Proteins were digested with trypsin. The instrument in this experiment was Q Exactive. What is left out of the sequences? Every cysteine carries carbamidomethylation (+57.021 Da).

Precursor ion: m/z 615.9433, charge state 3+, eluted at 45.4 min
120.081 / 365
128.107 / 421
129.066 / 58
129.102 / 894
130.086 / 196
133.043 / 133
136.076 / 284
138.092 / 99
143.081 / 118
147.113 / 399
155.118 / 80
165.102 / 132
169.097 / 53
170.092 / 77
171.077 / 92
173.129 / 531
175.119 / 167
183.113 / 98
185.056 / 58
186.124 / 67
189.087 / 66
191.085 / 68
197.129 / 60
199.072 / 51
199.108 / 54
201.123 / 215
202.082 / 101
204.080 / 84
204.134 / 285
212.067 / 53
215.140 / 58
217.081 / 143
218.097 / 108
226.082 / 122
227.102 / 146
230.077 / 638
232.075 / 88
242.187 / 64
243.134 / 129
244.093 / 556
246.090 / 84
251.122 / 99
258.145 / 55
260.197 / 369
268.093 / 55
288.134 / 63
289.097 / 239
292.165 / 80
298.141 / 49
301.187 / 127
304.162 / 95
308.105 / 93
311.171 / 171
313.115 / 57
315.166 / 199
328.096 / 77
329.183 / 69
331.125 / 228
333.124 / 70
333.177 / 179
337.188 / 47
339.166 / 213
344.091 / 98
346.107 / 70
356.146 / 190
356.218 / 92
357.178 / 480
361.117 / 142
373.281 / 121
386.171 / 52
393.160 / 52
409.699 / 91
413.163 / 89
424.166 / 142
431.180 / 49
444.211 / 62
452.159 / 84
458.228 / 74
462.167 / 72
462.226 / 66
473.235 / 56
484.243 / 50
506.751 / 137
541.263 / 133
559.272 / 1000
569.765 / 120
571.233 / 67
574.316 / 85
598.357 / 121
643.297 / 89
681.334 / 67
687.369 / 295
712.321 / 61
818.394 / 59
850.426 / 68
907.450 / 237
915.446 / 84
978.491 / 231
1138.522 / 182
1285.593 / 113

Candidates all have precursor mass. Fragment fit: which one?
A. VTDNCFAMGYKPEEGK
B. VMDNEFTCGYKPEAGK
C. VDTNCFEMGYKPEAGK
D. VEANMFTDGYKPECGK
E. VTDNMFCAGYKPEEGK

(E)
Matched b and y ions stand at 9 for A, 3 for B, 3 for C, 2 for D and 14 for E.

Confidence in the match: confident
Fragment assignments:
y1	147.113
y2	204.134
y3	333.177
y4	462.226
y5	559.272
y6	687.369
y7	850.426
y8	907.450
y9	978.491
y10	1138.522
y10 2+	569.765
y11	1285.593
y11 2+	643.297
b2	201.123
y1-H2O	129.102
y1-NH3	130.086
y2-H2O	186.124
y3-H2O	315.166
y4-H2O	444.211
y5-H2O	541.263
b2-H2O	183.113
b3-H2O	298.141
b4-NH3	413.163
a2	173.129
int. CAG	289.097
int. TDN-H2O	313.115
int. TDN	331.125
int. PEE	356.146
int. DNM	361.117
int. NMF	393.160
int. CAGY	452.159
int. TDNM	462.167
int. KPEE	484.243
F immonium	120.081
C(cam) immonium	133.043
Y immonium	136.076